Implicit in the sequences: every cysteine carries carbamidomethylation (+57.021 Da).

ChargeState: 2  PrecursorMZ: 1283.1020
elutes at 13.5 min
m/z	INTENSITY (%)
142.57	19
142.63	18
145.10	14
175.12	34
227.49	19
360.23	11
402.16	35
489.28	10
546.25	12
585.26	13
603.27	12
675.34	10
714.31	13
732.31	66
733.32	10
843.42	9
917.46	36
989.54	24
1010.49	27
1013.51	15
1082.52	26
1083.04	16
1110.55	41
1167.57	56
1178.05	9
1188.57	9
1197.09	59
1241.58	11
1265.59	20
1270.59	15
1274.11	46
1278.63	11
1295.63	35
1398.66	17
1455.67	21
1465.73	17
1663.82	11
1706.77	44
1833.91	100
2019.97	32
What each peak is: no assignments
Ranking: unidentified

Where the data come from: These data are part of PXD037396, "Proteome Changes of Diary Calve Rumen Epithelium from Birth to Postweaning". In terms of species, the sample is from Bos taurus. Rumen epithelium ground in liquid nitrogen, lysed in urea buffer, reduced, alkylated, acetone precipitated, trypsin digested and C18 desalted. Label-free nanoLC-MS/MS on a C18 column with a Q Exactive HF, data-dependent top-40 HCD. Sample details: strain: Holstein; material: rumen epithelium. Protein cleavage by trypsin. Instrument and fragmentation method: Q Exactive HF, HCD.